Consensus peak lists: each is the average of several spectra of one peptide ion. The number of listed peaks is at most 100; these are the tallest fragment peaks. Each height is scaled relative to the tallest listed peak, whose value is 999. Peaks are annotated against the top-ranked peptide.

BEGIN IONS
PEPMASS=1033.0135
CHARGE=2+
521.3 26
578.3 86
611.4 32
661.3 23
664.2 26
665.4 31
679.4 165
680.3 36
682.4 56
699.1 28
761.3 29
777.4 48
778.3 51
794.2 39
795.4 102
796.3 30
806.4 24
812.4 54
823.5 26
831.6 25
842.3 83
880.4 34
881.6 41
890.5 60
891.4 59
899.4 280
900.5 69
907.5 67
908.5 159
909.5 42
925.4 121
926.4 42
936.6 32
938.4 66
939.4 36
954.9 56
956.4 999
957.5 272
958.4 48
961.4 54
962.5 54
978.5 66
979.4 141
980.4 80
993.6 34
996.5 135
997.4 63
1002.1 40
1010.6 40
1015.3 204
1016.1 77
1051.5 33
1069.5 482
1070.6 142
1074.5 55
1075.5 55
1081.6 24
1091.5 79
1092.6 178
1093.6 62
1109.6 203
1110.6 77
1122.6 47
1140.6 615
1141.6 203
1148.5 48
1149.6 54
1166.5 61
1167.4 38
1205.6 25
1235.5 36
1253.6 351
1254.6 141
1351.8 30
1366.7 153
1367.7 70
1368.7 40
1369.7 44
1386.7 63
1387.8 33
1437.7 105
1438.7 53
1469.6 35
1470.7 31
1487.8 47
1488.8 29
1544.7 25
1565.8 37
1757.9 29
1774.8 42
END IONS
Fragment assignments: y5 = 521.3; y6 = 578.3; y7-H2O = 661.3; y7 = 679.4; y7 13C = 680.3; b7-NH3 = 682.4; b8-NH3 = 795.4; b8-NH3 13C = 796.3; b8 = 812.4; y8 = 842.3; y9 = 899.4; y9 13C = 900.5; b9-H2O = 907.5; b9-NH3 = 908.5; b9-NH3 13C = 909.5; b9 = 925.4; b9 13C = 926.4; y10-H2O = 938.4; y10 = 956.4; y10 13C = 957.5; b10-H2O = 978.5; b10-NH3 = 979.4; b10-NH3 13C = 980.4; b10 = 996.5; b10 13C = 997.4; y11-H2O = 1051.5; y11 = 1069.5; y11 13C = 1070.6; a11 = 1081.6; b11-H2O = 1091.5; b11-NH3 = 1092.6; b11-NH3 13C = 1093.6; b11 = 1109.6; b11 13C = 1110.6; y12-H2O = 1122.6; y12 = 1140.6; y12 13C = 1141.6; b12-H2O = 1148.5; b12-NH3 = 1149.6; b13-H2O = 1205.6; y13 = 1253.6; y13 13C = 1254.6; y14 = 1366.7; y14 13C = 1367.7; b14-NH3 = 1369.7; b14 = 1386.7; b14 13C = 1387.8; y15 = 1437.7; y15 13C = 1438.7; b15 = 1487.8; b15 13C = 1488.8; b16 = 1544.7; y16 = 1565.8; b18-NH3 = 1757.9; b18 = 1774.8
Best hit: GVNDNQALLALGGYTGTEGSK
Assignment confidence: confident
Mods: none
Formula: C87H141N25O33
Explained intensity: 81%
Cleavages seen: 13 of 20
Protein's organism: Schizosaccharomyces pombe
Stretches of unproven order: G1-N5, T17-E18, G19-K21

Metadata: The sample was prepared from Schizosaccharomyces pombe. Fragmentation was carried out by CID. Fragments were measured at unit resolution, so match them within 0.5 m/z.